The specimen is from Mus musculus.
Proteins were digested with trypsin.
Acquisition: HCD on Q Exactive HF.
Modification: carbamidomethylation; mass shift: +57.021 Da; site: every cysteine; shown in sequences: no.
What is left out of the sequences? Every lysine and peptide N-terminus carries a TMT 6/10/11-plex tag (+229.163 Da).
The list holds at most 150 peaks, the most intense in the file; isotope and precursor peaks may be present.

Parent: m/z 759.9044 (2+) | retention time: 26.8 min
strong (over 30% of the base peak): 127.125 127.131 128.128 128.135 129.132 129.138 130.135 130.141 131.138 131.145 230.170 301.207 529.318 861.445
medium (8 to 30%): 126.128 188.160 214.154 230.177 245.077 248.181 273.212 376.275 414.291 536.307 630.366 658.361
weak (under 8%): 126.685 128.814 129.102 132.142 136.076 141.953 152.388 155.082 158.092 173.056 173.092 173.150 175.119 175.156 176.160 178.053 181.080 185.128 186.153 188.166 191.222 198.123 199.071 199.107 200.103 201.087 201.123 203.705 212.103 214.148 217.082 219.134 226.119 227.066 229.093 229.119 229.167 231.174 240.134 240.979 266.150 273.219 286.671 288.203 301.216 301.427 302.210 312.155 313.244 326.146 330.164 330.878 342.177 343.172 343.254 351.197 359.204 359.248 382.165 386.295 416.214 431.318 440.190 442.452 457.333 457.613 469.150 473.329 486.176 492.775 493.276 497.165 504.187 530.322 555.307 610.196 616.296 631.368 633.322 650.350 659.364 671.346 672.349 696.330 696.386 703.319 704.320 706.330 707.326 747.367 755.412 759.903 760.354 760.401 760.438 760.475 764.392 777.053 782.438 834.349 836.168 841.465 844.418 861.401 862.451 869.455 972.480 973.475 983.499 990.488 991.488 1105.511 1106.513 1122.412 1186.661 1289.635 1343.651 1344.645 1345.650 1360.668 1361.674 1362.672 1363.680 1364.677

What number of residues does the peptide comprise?
The peptide is 9 residues long.

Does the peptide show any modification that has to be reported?
No, nothing to report.

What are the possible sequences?
AIDEPNNCK
Match probability: 0.99

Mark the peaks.
y1 376.275
y2 536.307
y3 650.350
y4 764.392
y5 861.445
y6 990.488
y7 1105.511
b1 301.207
b2 414.291
b3 529.318
b4 658.361
b5 755.412
b6 869.455
b7 983.499
y1-17 359.248
y3-17 633.322
y4-17 747.367
y5-17 844.418
y6-18 972.480
a1 273.212
a2 386.295
a4 630.366
a6 841.465
p^2+ 759.903
internal ID-28 201.123
internal PN 212.103
internal DE-28 217.082
internal DE-18 227.066
internal NN 229.093
internal ID 229.119
internal DE 245.077
internal PNN 326.146
internal PNNC 486.176
intact tag 230.170
reporter ion 126.128
reporter ion 127.125
reporter ion 127.131
reporter ion 128.128
reporter ion 128.135
reporter ion 129.132
reporter ion 129.138
reporter ion 130.135
reporter ion 130.141
reporter ion 131.138
reporter ion 131.145
reporter ion isotope 132.142
intact tag isotope 231.174
b1 isotope 302.210
b3 isotope 530.322
a4 isotope 631.368
b4 isotope 659.364
p^2+ isotope 760.401
y5 isotope 862.451
y6-18 isotope 973.475
y6 isotope 991.488
y7 isotope 1106.513